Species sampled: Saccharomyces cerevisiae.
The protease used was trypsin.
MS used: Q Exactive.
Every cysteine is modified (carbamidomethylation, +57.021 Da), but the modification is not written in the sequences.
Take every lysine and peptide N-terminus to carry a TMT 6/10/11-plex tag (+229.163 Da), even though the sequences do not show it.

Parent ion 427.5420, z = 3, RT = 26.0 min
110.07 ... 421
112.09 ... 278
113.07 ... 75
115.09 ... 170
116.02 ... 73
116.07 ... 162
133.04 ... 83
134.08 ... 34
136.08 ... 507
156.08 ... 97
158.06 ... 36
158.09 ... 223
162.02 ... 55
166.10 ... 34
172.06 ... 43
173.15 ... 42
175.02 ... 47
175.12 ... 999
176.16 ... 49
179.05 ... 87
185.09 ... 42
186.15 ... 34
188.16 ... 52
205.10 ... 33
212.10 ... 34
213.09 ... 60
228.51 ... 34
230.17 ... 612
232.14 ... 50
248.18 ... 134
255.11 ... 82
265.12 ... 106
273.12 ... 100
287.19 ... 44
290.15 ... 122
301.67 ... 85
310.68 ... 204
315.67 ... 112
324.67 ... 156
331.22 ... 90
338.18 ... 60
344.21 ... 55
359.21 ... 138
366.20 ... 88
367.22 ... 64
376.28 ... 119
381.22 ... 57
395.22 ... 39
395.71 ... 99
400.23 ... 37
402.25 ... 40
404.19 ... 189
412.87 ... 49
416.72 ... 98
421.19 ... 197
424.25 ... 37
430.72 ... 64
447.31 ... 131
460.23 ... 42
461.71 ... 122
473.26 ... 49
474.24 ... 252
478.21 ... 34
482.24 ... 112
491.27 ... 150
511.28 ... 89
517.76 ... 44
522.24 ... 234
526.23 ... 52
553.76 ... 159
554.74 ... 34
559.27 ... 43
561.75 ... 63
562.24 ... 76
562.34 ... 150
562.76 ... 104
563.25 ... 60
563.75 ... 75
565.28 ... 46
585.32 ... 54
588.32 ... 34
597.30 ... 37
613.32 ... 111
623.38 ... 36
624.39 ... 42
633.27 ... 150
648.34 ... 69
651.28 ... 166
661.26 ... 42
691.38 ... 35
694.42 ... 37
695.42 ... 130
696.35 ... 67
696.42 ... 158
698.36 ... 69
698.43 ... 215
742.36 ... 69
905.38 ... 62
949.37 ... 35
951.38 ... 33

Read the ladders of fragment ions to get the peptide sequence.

For the precursor at m/z 427.5420 in charge state 3+, the neutral mass is 1279.604 Da.

y-ion ladder, read starting at the C-terminus, from H2O plus a proton (19.018):
y1 175.12: +156.10 = R
y2 290.15: +115.03 = D
y3 421.19: +131.04 = M
y4 522.24: +101.05 = T
y5 651.28: +129.04 = E
Taking the last y ion from MH+ leaves 629.33 = unidentified residues

b ions read from the N-terminal end; the starting point is a proton (1.007):
b1 359.21: +358.20 = E with the terminal +229.16
b2 474.24: +115.03 = D

Between the cleavages of b 474.24 and y 651.28, by the precursor mass: 156.10 = R

Answer: the peptide is EDRETMDR, with calculated mass 1279.603 Da.

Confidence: firm
Labelled peaks: 112.09 -> immonium R-NH3, 158.09 -> y1-NH3, 175.12 -> y1, 230.17 -> tag ion, 273.12 -> y2-NH3, 290.15 -> y2, 315.67 -> b3²⁺, 331.22 -> a1, 359.21 -> b1, 404.19 -> y6²⁺, 421.19 -> y3, 430.72 -> b5²⁺, 461.71 -> y7²⁺, 474.24 -> b2, 522.24 -> y4, 553.76 -> b7²⁺, 613.32 -> b3-NH3, 633.27 -> y5-H2O, 651.28 -> y5, 742.36 -> b4-NH3, 905.38 -> y7-NH3